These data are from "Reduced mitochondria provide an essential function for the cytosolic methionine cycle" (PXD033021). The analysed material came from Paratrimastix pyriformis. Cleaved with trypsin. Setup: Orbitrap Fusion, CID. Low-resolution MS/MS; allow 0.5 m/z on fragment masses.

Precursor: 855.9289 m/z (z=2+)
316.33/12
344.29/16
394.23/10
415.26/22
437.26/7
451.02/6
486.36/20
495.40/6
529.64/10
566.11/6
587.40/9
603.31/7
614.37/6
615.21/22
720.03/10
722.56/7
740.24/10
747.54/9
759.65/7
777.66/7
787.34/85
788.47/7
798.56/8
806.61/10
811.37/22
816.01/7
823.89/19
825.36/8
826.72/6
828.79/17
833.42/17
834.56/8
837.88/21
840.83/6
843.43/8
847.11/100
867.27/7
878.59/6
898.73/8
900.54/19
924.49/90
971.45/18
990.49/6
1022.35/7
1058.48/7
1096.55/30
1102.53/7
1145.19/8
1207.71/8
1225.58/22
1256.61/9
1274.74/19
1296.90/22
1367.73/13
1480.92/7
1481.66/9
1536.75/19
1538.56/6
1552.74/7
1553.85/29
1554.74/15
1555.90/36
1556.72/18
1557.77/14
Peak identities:
437.26  y3+ +VYR
566.11  y4+ +E
740.24  y6+ +SS
811.37  y7+ +A
924.49  y8+ +L
1096.55  y10+ +GD
1225.58  y11+ +E
1367.73  y13+ +AA
344.29  b1+ +[TMT6plex]-N
415.26  b2+ +A
486.36  b3+ +A
615.21  b4+ +E
787.34  b6+ +GD
900.54  b7+ +L
971.45  b8+ +A
1058.48  b9+ +S
1274.74  b11+ +SE
1536.75  b13+ +VY
1022.35  y9-NH3+
1256.61  b11-H2O+
316.33  a1+
587.40  a4+
847.11  precursor-H2O++
788.47  b6+ 13C
Call: [TMT6plex]-NAAEGDLASSEVYR 99%
Modified residues: a TMT 6/10/11-plex tag on the N-terminus; Calculated mass: 1709.8423 Da; Measured neutral mass: 1709.843 Da; Order not shown by the fragments: G5-D6, V12-Y13